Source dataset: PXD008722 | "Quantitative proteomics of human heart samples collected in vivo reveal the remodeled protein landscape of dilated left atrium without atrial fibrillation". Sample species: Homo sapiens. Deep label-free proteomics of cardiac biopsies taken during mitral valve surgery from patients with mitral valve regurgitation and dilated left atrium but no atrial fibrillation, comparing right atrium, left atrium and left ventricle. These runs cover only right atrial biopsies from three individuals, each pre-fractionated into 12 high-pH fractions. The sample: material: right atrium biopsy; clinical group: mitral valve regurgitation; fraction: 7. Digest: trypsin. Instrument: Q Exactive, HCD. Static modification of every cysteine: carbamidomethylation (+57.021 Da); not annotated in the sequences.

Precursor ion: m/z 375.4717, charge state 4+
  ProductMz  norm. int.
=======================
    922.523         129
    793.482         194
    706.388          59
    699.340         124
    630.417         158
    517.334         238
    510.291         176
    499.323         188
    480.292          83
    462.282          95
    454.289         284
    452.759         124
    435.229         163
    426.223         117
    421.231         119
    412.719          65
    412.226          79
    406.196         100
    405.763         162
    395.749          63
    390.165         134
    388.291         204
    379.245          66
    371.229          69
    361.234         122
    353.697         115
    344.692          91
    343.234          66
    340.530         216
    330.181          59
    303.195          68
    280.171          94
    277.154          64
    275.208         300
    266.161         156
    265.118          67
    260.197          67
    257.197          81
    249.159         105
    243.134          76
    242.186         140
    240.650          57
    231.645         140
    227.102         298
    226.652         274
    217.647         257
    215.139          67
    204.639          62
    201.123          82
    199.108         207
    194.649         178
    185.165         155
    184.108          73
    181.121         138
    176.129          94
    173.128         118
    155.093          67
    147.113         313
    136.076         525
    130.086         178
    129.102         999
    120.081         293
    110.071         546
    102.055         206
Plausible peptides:
- HKLTPEYLELKK (confidence 99%)
Precursor mass error: +1.5 ppm
Protein: Erlin-1 (ERLIN1, O75477)
Organism: Homo sapiens
Residues the ladder does not order: H1-K2
Fragment annotation: 147.113 (y1), 275.208 (y2), 388.291 (y3), 194.649 (y3^2), 517.334 (y4), 630.417 (y5), 793.482 (y6), 922.523 (y7), 510.291 (y8^2), 340.530 (y8^3), 266.161 (b2), 379.245 (b3), 480.292 (b4), 240.650 (b4^2), 706.388 (b6), 353.697 (b6^2), 435.229 (b7^2), 129.102 (y1-H2O), 130.086 (y1-NH3), 257.197 (y2-H2O), 499.323 (y4-H2O), 452.759 (y7-H2O^2), 361.234 (b3-H2O), 181.121 (b3-H2O^2), 462.282 (b4-H2O), 231.645 (b4-H2O^2), 280.171 (b5-H2O^2), 344.692 (b6-H2O^2), 426.223 (b7-H2O^2), 199.108 (internal TP), 215.139 (internal LT), 227.102 (internal PE), 242.186 (internal KL), 243.134 (internal LE), 249.159 (internal YL-CO), 277.154 (internal YL), 343.234 (internal KLT), 371.229 (internal ELK), 390.165 (internal PEY), 406.196 (internal EYL), 102.055 (immonium E), 110.071 (immonium H), 136.076 (immonium Y)